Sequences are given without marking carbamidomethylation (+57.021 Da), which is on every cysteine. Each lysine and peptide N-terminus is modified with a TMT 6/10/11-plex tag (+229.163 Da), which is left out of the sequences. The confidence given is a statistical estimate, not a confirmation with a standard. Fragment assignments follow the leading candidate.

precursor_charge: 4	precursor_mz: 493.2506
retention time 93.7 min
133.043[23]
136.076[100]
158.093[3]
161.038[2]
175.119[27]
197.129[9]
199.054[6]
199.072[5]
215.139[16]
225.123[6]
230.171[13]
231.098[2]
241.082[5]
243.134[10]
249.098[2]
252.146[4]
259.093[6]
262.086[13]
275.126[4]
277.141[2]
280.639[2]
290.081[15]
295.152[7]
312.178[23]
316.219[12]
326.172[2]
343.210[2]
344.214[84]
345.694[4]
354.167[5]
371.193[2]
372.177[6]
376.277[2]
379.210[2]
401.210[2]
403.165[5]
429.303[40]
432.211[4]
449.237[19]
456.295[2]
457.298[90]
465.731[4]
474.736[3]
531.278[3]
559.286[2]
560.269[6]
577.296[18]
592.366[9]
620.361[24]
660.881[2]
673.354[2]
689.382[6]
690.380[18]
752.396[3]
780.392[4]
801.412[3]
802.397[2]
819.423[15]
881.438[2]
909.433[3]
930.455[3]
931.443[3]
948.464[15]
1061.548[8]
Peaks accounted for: y1 +R 175.119; y2 +H 312.178; y3 +H 449.237; y3(2+) 225.123; y4 +Q 577.296; y5 +L 690.380; y5(2+) 345.694; y6 +E 819.423; y7 +E 948.464; y7(2+) 474.736; y8 +L 1061.548; y8(2+) 531.278; b1 +N 344.214; b2 +L 457.298; b3 +Y 620.361; b4 +C 780.392; b5 +E 909.433; y1-NH3 158.093; y2-NH3 295.152; y3-NH3 432.211; y4-H2O 559.286; y4-NH3 560.269; y4-NH3(2+) 280.639; y5-NH3 673.354; y6-H2O 801.412; y6-NH3 802.397; y6-H2O(2+) 401.210; y7-H2O 930.455; y7-NH3 931.443; y7-H2O(2+) 465.731; a1 316.219; a2 429.303; a3 592.366; a4 752.396; a5 881.438; internal EL-CO 215.139; internal EE-CO 231.098; internal EE-H2O 241.082; internal EL 243.134; internal EE 259.093; internal CE-CO 262.086; internal HH 275.126; internal CE 290.081; internal ELE-H2O 354.167; internal ELQ 371.193; internal ELE 372.177; internal LQH 379.210; internal CEL 403.165; imm. C(cam) 133.043; imm. Y 136.076; cleaved tag 230.171
Proposed sequence: NLYCELEELQHHR (confidence 0.99)
Chemical formula: C82[13C]4H133N24[15N]O26S
Calculated monoisotopic mass: 1968.9679 Da
Intensity explained: 94%
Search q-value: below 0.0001
Protein's organism: Mus musculus
Precursor neutral mass: 1968.973 Da
Stretches of unproven order: none

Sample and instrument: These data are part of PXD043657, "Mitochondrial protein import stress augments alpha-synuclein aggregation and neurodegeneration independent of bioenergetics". Taxonomy: Mus musculus. The peptides come from proteins digested with trypsin. Instrument used: Orbitrap Fusion Lumos.